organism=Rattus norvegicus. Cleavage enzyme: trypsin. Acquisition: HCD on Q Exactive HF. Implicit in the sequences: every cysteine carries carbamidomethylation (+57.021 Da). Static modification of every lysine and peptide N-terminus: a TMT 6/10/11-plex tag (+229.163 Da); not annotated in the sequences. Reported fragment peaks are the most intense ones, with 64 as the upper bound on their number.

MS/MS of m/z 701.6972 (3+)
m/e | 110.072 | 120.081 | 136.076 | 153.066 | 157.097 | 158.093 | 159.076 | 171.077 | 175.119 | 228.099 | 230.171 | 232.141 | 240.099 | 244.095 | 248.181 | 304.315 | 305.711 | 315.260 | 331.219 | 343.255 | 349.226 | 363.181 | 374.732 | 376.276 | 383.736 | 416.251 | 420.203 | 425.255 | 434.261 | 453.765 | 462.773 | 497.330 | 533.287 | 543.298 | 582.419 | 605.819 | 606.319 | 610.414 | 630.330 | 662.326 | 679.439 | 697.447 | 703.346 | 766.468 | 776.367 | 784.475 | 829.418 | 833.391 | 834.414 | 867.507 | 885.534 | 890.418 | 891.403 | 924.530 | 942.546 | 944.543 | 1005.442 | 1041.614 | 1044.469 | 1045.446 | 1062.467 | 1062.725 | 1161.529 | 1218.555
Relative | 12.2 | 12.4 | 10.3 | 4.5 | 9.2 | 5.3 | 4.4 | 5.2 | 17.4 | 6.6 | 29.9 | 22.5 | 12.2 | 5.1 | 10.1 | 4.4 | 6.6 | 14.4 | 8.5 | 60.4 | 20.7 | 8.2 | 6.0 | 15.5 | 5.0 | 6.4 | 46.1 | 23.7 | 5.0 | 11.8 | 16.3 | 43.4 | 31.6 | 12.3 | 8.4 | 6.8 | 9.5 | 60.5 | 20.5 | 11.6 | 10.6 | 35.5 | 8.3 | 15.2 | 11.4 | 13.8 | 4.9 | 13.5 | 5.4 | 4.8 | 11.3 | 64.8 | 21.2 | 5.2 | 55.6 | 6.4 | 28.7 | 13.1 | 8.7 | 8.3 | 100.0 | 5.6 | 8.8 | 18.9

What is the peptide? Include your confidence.
IPGISSTGVGDGGNELGMGR
Estimated confidence: very strong, 99%

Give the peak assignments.
internal GV 157.097, y1-NH3 158.093, internal TG 159.076, y1 175.119, cleaved tag 230.171, y2 232.141, internal NE 244.095, a1 315.260, b1 343.255, y3 363.181, y4 420.203, b3 497.330, y5 533.287, a4 582.419, b4 610.414, y6 662.326, b5-H2O 679.439, b5 697.447, b6-H2O 766.468, y7 776.367, b6 784.475, y8 833.391, b7-H2O 867.507, b7 885.534, y9 890.418, b8-H2O 924.530, b8 942.546, y10 1005.442, b9 1041.614, y11-NH3 1045.446, y11 1062.467, y12 1161.529, y13 1218.555